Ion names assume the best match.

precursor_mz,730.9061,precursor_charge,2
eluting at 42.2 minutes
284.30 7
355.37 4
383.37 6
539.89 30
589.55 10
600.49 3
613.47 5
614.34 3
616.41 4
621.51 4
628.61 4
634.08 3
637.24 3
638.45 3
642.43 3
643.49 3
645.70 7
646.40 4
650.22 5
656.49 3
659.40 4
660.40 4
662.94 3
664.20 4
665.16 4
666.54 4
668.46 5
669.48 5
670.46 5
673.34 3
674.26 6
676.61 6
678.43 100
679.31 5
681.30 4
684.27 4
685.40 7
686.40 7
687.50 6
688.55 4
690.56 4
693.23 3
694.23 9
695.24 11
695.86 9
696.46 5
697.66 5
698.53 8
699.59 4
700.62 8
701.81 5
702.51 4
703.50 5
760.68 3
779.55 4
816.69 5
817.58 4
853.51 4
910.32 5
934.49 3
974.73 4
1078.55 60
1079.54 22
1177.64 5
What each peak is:
b3	284.30
a4	355.37
b4	383.37
y10^2	539.89
y11^2	589.55
y8	853.51
y10	1078.55
y10 iso1	1079.54
y11	1177.64
Assignment: IAVVPQGNVVSSYK [confident, 99%]
Molecular formula: C66H109N17O20
Calculated mass: 1459.8035 Da
Precursor mass error: -4.0 ppm
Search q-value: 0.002
Protein: Lipoprotein (PP_0139, Q88RJ0)
Taxon: Pseudomonas putida
Measured neutral mass: 1459.798 Da
Order not fixed by the main ion series: I1-V3, P5-Q6, G7-K14

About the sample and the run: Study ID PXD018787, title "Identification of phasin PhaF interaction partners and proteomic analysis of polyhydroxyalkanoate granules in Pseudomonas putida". The analysed material came from Pseudomonas putida KT2440. Digestion of the proteins employed trypsin. Spectra from LTQ Orbitrap Velos, fragmentation method CID. Low-resolution MS/MS; allow 0.5 m/z on fragment masses.